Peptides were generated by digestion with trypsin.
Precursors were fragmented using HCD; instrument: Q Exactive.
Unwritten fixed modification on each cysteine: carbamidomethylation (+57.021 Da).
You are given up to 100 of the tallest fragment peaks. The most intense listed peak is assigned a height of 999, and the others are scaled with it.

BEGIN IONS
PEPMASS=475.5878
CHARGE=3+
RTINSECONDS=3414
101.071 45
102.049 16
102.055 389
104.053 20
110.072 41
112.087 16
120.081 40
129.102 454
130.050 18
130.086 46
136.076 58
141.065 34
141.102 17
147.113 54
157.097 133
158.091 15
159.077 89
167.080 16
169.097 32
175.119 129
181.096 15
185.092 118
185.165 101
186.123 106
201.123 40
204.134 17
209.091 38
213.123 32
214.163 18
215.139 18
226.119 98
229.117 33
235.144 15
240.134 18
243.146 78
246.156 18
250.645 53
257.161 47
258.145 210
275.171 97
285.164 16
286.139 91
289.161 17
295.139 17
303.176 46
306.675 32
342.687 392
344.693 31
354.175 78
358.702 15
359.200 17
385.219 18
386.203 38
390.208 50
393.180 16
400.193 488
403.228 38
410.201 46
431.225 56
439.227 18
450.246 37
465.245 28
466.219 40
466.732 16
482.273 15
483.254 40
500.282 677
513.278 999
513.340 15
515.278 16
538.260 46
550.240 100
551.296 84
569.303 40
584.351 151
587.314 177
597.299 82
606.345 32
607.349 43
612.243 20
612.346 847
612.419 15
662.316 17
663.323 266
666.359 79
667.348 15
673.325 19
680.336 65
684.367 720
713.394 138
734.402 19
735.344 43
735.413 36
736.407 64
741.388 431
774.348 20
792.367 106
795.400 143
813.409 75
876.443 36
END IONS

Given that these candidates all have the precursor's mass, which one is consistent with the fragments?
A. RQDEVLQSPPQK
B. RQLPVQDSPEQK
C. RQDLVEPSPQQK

C fits best.

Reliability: near certain, 99%
Peaks accounted for:
m/z 147.113: y1
m/z 275.171: y2
m/z 403.228: y3
m/z 500.282: y4
m/z 250.645: y4^2
m/z 587.314: y5
m/z 684.367: y6
m/z 342.687: y6^2
m/z 813.409: y7
m/z 285.164: b2
m/z 400.193: b3
m/z 513.278: b4
m/z 612.346: b5
m/z 306.675: b5^2
m/z 741.388: b6
m/z 129.102: y1-H2O
m/z 130.086: y1-NH3
m/z 257.161: y2-H2O
m/z 258.145: y2-NH3
m/z 385.219: y3-H2O
m/z 386.203: y3-NH3
m/z 482.273: y4-H2O
m/z 483.254: y4-NH3
m/z 569.303: y5-H2O
m/z 666.359: y6-H2O
m/z 795.400: y7-H2O
m/z 584.351: a5
m/z 713.394: a6
m/z 157.097: internal PS-CO
m/z 167.080: internal PS-H2O
m/z 185.092: internal PS
m/z 201.123: internal DL-CO
m/z 226.119: internal PQ
m/z 229.117: internal DL
m/z 354.175: internal PQQ
m/z 410.201: internal PSPQ
m/z 538.260: internal PSPQQ
m/z 101.071: imm. Q
m/z 102.055: imm. E
m/z 112.087: imm. R-NH3